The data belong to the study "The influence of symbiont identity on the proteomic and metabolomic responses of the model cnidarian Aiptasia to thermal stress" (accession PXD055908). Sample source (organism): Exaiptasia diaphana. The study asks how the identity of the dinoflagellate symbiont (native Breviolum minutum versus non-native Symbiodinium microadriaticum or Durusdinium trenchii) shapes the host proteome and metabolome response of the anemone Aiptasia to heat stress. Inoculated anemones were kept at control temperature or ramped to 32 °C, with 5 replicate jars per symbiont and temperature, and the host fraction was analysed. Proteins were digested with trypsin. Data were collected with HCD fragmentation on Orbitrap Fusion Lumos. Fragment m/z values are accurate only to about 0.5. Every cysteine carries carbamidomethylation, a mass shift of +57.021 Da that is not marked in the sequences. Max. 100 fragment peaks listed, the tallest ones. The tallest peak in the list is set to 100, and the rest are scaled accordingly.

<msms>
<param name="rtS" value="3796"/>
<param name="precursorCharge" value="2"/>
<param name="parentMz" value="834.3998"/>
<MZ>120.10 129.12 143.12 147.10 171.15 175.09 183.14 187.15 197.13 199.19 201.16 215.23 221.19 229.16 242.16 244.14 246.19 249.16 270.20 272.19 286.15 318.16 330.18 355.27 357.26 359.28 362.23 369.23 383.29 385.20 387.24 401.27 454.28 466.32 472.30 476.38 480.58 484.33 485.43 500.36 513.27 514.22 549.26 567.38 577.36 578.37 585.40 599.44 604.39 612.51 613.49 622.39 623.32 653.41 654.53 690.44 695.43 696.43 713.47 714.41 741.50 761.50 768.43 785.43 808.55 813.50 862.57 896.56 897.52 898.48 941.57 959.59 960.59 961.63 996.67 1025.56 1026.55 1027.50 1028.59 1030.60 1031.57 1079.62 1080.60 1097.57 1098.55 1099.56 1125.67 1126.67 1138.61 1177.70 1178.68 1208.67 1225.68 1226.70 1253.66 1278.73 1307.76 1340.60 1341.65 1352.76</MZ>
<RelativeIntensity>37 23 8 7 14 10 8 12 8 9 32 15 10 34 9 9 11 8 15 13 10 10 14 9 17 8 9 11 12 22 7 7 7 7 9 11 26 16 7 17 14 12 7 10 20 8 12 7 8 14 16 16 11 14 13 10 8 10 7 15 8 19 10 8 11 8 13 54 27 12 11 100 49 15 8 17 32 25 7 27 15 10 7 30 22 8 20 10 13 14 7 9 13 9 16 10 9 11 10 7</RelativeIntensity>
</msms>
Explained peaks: y1 (175.09), y3 (359.28), y5 (653.41), y6 (768.43), y8 (1026.55), y9 (1097.57), y9²⁺ (549.26), y10 (1225.68), y10²⁺ (613.49), y11 (1340.60), b2 (215.23), y2-H2O (270.20), y10-H2O²⁺ (604.39), b2-H2O (197.13), a2 (187.15), a12 (1352.76), y8 iso1 (1027.50), y9 iso1 (1098.55), y10 iso1 (1226.70), y11 iso1 (1341.65)
Suggested sequence: LTLDQAEEDMYALR
Est. probability: 0.90
Mass error: -1.3 ppm | Intensity explained: 19% | Neutral mass: 1666.785 Da